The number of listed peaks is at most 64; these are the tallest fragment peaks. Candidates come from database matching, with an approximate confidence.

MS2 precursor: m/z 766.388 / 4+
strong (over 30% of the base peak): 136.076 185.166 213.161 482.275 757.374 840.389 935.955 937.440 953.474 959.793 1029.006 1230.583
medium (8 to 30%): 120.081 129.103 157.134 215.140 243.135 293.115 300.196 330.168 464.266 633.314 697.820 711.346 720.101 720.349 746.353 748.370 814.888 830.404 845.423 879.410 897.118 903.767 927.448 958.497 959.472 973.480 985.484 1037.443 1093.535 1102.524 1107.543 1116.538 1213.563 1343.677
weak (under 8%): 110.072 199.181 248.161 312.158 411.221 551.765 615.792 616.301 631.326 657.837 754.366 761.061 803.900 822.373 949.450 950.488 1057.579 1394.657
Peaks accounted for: y2+ (248.161); y4+ (482.275); y6+ (711.346); y7+ (840.389); y8+ (953.474); y9+ (1116.538); y10+ (1230.583); y10++ (615.792); y11+ (1343.677); b2+ (213.161); b3+ (300.196); b9+ (958.497); b10+ (1057.579); b12++ (657.837); b14++ (803.900); y1-H2O+ (129.103); y4-H2O+ (464.266); y7-H2O+ (822.373); y10-NH3+ (1213.563); a2+ (185.166); EL-CO internal (215.140); EL internal (243.135); EY internal (293.115); immonium H (110.072); immonium Y (136.076)
Candidate: IVSMGNKIDVQEYELLNYLENDPHTK - 99%
Elemental formula: C135H212N34O45S | Share of listed intensity explained: 49% | Cleavages seen: 14 of 25 | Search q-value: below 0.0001 | Source protein: acetate--CoA ligase (ADP-forming) (acd, Q6M0L7) | Protein positions: 182-207 | Taxon: Methanococcus maripaludis

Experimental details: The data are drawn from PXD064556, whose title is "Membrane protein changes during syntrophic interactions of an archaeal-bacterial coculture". The study covers Nitratidesulfovibrio vulgaris str. Hildenborough and Methanococcus maripaludis S2. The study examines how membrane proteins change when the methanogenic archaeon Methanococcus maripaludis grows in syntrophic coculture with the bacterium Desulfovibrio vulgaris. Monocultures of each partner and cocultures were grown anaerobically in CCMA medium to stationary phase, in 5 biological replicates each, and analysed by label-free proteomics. Sample conditions: material: whole cells; medium: CCMA medium, anaerobic, 37 °C; time: stationary phase. The proteins underwent trypsin digestion. Instrument and fragmentation method: Orbitrap Exploris 480, HCD.